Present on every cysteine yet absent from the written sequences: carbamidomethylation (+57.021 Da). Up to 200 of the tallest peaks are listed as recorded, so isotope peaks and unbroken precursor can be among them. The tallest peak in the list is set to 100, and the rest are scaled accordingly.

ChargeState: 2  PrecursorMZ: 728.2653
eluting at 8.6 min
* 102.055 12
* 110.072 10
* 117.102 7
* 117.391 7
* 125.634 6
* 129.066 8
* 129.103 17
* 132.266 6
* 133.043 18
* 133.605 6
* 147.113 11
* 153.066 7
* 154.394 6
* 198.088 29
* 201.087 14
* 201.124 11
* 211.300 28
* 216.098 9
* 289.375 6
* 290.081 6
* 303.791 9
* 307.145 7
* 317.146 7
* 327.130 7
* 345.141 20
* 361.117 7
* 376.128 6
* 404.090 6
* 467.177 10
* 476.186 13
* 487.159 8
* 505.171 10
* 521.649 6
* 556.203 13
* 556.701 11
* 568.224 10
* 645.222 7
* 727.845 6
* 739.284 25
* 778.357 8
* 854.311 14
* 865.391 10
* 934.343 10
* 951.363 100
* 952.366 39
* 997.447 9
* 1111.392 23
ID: GSAECPDGNTCCK
Estimated confidence: fairly high
Modified residues: only the fixed ones
Theoretical neutral mass: 1454.5224 Da
Precursor error: -4.4 ppm
Share of listed intensity explained: 73%
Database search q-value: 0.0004
Precursor neutral mass: 1454.516 Da
Stretches of unproven order: G1-A3, G8-N9
Annotated peaks: 147.113 is y1; 307.145 is y2; 467.177 is y3; 568.224 is y4; 739.284 is y6; 854.311 is y7; 951.363 is y8; 476.186 is y8 2+; 1111.392 is y9; 556.203 is y9 2+; 216.098 is b3; 345.141 is b4; 505.171 is b5; 129.103 is y1-H2O; 934.343 is y8-NH3; 198.088 is b3-H2O; 327.130 is b4-H2O; 487.159 is b5-H2O; 317.146 is a4; 201.087 is internal-AE; 290.081 is internal-EC; 361.117 is internal-AEC; 376.128 is internal-NTC; 102.055 is imm(E); 133.043 is imm(C(cam)); 556.701 is y9 2+ M+1; 952.366 is y8 M+1

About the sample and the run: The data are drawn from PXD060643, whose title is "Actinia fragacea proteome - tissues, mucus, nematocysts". Source organism: Actinia fragacea. Recorded for this sample: extract: SDT buffer protein extract, trypsin digest. The digestion used trypsin. Tandem mass spectra were obtained on Q Exactive HF by means of HCD fragmentation.